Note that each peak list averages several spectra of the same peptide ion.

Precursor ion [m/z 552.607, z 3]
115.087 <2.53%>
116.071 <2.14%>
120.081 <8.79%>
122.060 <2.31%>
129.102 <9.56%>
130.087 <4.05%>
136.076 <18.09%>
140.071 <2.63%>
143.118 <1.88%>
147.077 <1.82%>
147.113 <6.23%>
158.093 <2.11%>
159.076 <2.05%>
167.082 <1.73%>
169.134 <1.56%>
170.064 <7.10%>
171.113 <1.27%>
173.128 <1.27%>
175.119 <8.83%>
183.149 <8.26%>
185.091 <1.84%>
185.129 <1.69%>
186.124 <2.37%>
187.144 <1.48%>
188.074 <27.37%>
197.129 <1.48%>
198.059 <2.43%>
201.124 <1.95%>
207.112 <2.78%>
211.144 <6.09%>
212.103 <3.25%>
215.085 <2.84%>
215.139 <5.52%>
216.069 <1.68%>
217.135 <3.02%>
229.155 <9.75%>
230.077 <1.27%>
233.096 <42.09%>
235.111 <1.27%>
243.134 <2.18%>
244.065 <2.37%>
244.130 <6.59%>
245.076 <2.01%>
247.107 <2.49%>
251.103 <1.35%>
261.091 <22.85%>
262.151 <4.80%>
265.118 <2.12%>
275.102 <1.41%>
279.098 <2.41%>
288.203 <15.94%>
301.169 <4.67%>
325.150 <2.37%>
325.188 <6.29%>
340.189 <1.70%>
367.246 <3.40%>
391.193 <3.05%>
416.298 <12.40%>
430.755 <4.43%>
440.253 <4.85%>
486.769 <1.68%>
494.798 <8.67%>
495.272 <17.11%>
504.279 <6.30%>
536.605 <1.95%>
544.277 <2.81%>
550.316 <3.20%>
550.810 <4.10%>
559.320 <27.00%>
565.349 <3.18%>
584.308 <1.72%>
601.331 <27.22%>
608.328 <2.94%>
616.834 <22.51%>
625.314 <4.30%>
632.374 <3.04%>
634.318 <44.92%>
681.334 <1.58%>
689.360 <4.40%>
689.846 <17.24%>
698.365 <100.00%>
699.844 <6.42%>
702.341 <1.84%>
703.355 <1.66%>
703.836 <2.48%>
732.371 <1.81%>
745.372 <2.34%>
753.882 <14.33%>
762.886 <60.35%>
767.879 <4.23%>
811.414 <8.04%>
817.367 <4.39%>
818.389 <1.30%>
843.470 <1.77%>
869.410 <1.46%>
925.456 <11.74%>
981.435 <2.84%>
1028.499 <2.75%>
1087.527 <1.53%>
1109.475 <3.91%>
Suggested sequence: MEYDESLRSELRK
Probability: 0.99
Mods: none
Elemental formula: C69H114N20O25S
Monoisotopic mass: 1654.7985 Da
Explained intensity: 52%
Bonds covered: 8 of 12
Protein match: Small ribosomal subunit protein uS9 (rpsI, P0A7X3)
Position in protein: 88-100
Residues whose order the peaks leave open: S6-R8, S9-E10, L11-R12
Explained peaks: y11++ (698.365), y12++ (762.886), a2+ (233.096), y9++ (559.320), b2+ (261.091), y10++ (616.834), Y immonium (136.076), y11-NH3++ (689.846), y12-H2O++ (753.882), y3+ (416.298), y1-H2O+ (129.102), y8++ (494.798), y1+ (147.113), int(EL-CO) (215.139), y11-H2O++ (689.360), y9-NH3++ (550.810), y1-NH3+ (130.087), y9-H2O++ (550.316), y5+ (632.374), int(YD) (279.098), int(EL) (243.134), int(DE) (245.076), int(SL) (201.124), int(YD-CO) (251.103), int(SL-CO) (173.128)

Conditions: Derived from Escherichia coli. The technique used to fragment the peptides was HCD.